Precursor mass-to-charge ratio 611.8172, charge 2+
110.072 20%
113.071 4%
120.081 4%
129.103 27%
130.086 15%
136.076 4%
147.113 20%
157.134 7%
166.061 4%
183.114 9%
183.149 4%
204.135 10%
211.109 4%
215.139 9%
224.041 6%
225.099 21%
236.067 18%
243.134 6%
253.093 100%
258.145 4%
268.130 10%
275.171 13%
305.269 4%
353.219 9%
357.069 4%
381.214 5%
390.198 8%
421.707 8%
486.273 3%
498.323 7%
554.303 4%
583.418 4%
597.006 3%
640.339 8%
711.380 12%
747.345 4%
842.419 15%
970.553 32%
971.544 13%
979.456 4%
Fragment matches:
147.113	y1
204.135	y2
275.171	y3
390.198	y4
640.339	y6
711.380	y7
842.419	y8
211.109	b2
268.130	b3
381.214	b4
129.103	y1-H2O
130.086	y1-NH3
258.145	y3-NH3
554.303	y11-H2O++
183.114	a2
353.219	a4
110.072	imm. H
Candidate: N[-17.0265]IGIMAHIDAGK
Estimated probability: 70%
Runners-up: none of these, probability 30%
Measured neutral mass: 1221.620 Da

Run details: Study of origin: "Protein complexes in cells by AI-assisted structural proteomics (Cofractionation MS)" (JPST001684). The sample comes from Bacillus subtilis subsp. subtilis str. 168. Peptides were produced with trypsin as the protease. The mass spectrometer was Q Exactive.